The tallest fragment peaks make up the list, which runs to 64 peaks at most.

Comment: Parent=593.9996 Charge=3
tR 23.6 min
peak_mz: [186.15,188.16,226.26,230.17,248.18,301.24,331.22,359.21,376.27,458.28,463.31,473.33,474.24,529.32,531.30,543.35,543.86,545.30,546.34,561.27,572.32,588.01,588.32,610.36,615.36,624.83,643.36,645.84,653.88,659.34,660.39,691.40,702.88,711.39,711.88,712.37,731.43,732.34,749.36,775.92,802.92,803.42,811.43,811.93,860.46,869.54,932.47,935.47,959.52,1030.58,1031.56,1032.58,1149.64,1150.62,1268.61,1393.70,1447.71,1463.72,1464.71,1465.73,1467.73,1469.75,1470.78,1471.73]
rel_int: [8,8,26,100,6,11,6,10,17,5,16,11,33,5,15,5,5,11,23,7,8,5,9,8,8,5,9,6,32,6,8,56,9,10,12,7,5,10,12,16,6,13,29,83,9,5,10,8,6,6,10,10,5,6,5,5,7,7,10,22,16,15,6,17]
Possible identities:
1. (+229.16)-EDSGNK(+229.16)PMSK(+229.16) 99%
Molecular formula: C67[13C]12H133N16[15N]3O24S | Theoretical neutral mass: 1778.9805 Da | Mass error: -2.0 ppm | Matched intensity: 37% | Cleavages seen: 7 of 9 | Taxon: Homo sapiens | Residues whose order the peaks leave open: G4-N5, P7-M8
Peak annotations:
m/z 230.17: whole tag
m/z 331.22: a1
m/z 359.21: b1
m/z 376.27: y1
m/z 463.31: y2
m/z 474.24: b2
m/z 545.30: b6^2
m/z 561.27: b3
m/z 588.32: prec-NH3^3
m/z 610.36: y7^2
m/z 653.88: y8^2
m/z 659.34: b8^2
m/z 691.40: y4
m/z 711.39: y9^2
m/z 732.34: b5

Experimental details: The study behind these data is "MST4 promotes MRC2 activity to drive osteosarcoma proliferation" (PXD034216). The sample was sourced from Homo sapiens. Sample details: strain: SaOS-2; material: osteosarcoma cells; tmt mix: MST4 overexpression and empty vector control, three replicates each. The protein sample was treated with trypsin for digestion. The spectra come from Orbitrap Fusion, and fragmentation was by HCD.